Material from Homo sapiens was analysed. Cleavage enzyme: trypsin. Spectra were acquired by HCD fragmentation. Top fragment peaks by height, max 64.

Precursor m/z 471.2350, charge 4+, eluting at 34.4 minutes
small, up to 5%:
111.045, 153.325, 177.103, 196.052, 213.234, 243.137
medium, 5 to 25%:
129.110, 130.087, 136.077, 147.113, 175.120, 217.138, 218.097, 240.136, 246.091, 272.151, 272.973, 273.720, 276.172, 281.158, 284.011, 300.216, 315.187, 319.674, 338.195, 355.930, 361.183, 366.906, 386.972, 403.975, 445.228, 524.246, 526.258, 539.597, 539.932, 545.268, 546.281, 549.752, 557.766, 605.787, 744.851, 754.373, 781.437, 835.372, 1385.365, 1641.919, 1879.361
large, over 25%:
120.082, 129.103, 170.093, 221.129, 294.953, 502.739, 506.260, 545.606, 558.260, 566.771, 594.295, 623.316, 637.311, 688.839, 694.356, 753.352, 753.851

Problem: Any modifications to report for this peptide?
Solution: No reportable modification.

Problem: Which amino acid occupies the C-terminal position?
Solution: Lysine (K)

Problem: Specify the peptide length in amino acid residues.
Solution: Residue count: 15.

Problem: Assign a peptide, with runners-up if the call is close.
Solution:
1. TFKEMLQDRESQNQK, near certain

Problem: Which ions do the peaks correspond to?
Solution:
| m/z | ion |
|---|---|
| 120.082 | imm. F |
| 129.103 | y1-18 |
| 130.087 | y1-17 |
| 147.113 | y1 |
| 221.129 | a2 |
| 276.172 | int FK |
| 445.228 | y7(2+) |
| 502.739 | y8(2+) |
| 506.260 | b4 |
| 545.268 | y13(3+) |
| 545.606 | y13(3+) isotope |
| 557.766 | y9-18(2+) |
| 558.260 | y9-17(2+) |
| 566.771 | y9(2+) |
| 594.295 | y14(3+) |
| 623.316 | y10(2+) |
| 637.311 | b5 |
| 688.839 | y11(2+) |
| 744.851 | y12-17(2+) |
| 753.352 | y12(2+) |
| 753.851 | y12(2+) isotope |

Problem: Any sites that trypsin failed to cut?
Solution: 2 skipped, after K3 and R9.

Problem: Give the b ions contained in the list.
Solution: b4 and b5.